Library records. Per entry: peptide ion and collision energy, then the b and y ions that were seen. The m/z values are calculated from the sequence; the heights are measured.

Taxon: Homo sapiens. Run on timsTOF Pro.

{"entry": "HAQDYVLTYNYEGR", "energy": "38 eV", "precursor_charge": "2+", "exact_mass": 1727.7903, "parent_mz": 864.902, "mzs": [638.289,714.321,801.353,902.400,928.452,1015.484,1277.616,1520.702,1591.739], "intensities": [999,500,644,920,237,394,697,749,894], "ion": ["y5","b6","y6","y7","b8","y8","y10","y12","y13"]}

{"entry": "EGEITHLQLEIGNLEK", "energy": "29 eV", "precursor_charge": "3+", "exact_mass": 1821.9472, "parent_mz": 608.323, "mzs": [276.155,389.239,458.261,503.282,560.304,575.791,673.388,697.886,754.428,780.389,802.430,818.949,847.460,915.515,1150.574,1156.657], "intensities": [534,401,721,417,556,470,662,641,994,262,999,539,529,785,112,646], "ion": ["y2","y3","y8²⁺","y4","y5","b10²⁺","y6","y12²⁺","y13²⁺","b7","y7","y14²⁺","y15²⁺","y8","b10","y10"]}

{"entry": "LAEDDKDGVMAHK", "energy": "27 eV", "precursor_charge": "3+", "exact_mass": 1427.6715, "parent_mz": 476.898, "mzs": [284.172,355.209,429.198,443.234,486.249,500.748,558.261,585.318,622.782,642.339,658.301,757.366,787.347,844.368,885.461,1000.488,1115.515], "intensities": [568,607,372,558,999,598,543,891,563,490,426,573,230,362,279,166,480], "ion": ["y2","y3","b4","y8²⁺","y4","y9²⁺","y10²⁺","y5","y11²⁺","y6","y12²⁺","y7","b7","b8","y8","y9","y10"]}

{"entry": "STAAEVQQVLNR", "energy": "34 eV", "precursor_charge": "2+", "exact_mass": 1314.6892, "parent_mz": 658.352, "mzs": [260.124,289.162,331.161,402.246,460.204,501.314,559.272,629.373,757.432,856.500,985.543,1056.580,1127.617], "intensities": [776,465,658,614,521,589,583,453,999,596,583,583,434], "ion": ["b3","y2","b4","y3","b5","y4","b6","y5","y6","y7","y8","y9","y10"]}

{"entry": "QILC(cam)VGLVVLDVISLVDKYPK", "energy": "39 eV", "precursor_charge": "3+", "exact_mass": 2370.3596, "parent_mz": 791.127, "mzs": [407.229,614.333,650.351,695.403,749.419,784.439,883.507,982.575,1062.619], "intensities": [999,527,536,567,607,464,719,216,248], "ion": ["y3","b5","y5","y12²⁺","y6","b7","b8","b9","y9"]}

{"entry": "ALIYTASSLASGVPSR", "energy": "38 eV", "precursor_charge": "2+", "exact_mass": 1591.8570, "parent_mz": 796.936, "mzs": [359.204,461.276,515.294,602.326,1031.548,1132.596], "intensities": [827,666,999,859,301,462], "ion": ["y3","b4","y5","y6","y11","y12"]}